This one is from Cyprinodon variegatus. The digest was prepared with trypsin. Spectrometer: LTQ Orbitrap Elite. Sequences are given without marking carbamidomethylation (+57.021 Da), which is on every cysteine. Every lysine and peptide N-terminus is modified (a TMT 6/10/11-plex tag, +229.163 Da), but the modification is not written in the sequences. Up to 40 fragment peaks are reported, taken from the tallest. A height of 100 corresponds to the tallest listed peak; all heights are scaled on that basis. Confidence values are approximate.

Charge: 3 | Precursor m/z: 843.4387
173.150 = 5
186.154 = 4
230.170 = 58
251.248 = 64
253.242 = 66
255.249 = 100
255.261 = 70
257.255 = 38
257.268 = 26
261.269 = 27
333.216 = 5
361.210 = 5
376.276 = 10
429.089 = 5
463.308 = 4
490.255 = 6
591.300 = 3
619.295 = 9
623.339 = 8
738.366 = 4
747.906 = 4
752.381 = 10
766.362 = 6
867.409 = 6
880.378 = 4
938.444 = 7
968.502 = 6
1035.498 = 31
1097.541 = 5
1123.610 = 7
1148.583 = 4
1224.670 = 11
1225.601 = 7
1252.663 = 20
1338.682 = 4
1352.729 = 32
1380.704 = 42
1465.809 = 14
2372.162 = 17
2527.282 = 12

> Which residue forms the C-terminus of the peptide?
K (lysine).

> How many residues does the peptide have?
Residues: 15.

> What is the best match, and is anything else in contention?
MEEFKEQLPADECSK
Confidence: 0.99

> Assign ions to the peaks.
376.28 -> y1 | 463.31 -> y2 | 623.34 -> y3 | 752.38 -> y4 | 867.41 -> y5 | 938.44 -> y6 | 1035.50 -> y7 | 1148.58 -> y8 | 361.21 -> b1 | 490.26 -> b2 | 619.30 -> b3 | 766.36 -> b4 | 1252.66 -> b6 | 333.22 -> a1 | 591.30 -> a3 | 738.37 -> a4 | 1224.67 -> a6 | 230.17 -> tag ion

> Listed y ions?
y1, y2, y3, y4, y5, y6, y7 and y8.